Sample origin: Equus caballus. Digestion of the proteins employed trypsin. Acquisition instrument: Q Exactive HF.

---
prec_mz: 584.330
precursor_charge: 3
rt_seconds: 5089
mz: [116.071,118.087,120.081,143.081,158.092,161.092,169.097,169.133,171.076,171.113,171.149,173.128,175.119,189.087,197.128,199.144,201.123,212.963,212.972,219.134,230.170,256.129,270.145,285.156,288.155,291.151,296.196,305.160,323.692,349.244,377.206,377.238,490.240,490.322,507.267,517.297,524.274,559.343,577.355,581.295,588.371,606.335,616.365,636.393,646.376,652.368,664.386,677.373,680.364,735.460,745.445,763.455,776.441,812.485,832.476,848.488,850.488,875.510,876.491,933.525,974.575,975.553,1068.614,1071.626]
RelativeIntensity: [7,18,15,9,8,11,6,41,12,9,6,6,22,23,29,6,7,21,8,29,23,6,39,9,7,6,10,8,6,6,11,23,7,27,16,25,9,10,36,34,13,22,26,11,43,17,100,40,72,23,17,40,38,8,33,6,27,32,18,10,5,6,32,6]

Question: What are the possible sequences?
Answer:
1) [TMT6plex]-M[Oxidation]FGVPVVVAVNAFR (near certain, 99%)

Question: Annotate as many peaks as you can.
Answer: 120.081 imm(F); 158.092 y1-NH3; 175.119 y1; 230.170 whole tag; 285.156 internal-AVN; 296.196 internal-VPV; 305.160 y2-NH3; 377.206 b1; 490.240 y4-NH3; 507.267 y4; 517.297 b3-CH4SO; 524.274 b2; 581.295 b3; 606.335 y5; 616.365 b4-CH4SO; 652.368 a4; 677.373 y6; 680.364 b4; 776.441 y7; 812.485 b6-CH4SO; 848.488 a6; 875.510 y8; 876.491 b6; 974.575 y9; 975.553 b7; 1071.626 y10

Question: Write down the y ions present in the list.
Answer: y1, y4, y5, y6, y7, y8, y9 and y10.

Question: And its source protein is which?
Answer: C-1-tetrahydrofolate synthase, cytoplasmic (MTHFD1, A0A9L0SVF2), residues 747 to 760.

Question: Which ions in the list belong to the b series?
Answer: b1, b2, b3, b4, b6 and b7.